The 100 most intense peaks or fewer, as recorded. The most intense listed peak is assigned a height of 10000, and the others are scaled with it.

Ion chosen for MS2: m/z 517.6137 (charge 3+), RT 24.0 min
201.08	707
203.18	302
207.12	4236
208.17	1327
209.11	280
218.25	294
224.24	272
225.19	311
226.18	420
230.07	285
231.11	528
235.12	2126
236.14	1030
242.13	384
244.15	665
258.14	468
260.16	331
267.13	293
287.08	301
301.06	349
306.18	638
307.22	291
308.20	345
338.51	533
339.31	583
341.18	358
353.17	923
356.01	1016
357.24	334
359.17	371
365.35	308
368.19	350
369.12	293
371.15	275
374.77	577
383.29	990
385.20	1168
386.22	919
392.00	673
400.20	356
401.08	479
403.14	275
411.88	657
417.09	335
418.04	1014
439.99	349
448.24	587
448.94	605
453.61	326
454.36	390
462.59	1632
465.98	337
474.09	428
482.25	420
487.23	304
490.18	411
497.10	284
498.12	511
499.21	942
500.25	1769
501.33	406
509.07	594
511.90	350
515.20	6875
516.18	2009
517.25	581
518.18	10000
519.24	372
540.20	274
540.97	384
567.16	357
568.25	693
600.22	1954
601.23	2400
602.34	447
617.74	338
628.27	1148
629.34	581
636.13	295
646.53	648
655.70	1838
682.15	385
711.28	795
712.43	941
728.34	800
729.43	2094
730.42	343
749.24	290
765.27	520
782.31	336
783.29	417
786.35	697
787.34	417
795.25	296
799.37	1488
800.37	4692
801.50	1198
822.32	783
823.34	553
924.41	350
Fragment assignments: 418.04 (y3+), 515.20 (y4+), 628.27 (y5+), 765.27 (y6+), 383.29 (y6++), 822.32 (y7+), 411.88 (y7++), 655.70 (y12++), 242.13 (b2+), 729.43 (b7+), 786.35 (b8+), 462.59 (b9++), 385.20 (b8-NH3++ or b8-H2O++), 516.18 (y4+ 13C), 629.34 (y5+ 13C), 730.42 (b7+ 13C), 787.34 (b8+ 13C)
Candidate sequences: {"KITESGIGHIPQDR": "99%"}
Modifications: none
Monoisotopic mass: 1549.8213 Da
Bond coverage: 6 of 13
Taxon: Bacillus subtilis
Order not shown by the fragments: K1-I2, T3-I7, Q12-R14

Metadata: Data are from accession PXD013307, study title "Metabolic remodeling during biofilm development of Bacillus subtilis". Origin (species): Bacillus subtilis subsp. subtilis NCIB 3610 = ATCC 6051 = DSM 10. Experimental condition: strain: NCIB 3610; material: pellicle biofilm cells; time: 28 h. Cleavage enzyme: trypsin. Method used for fragmentation: HCD. Fragment masses are of low resolution, good to about 0.5 m/z.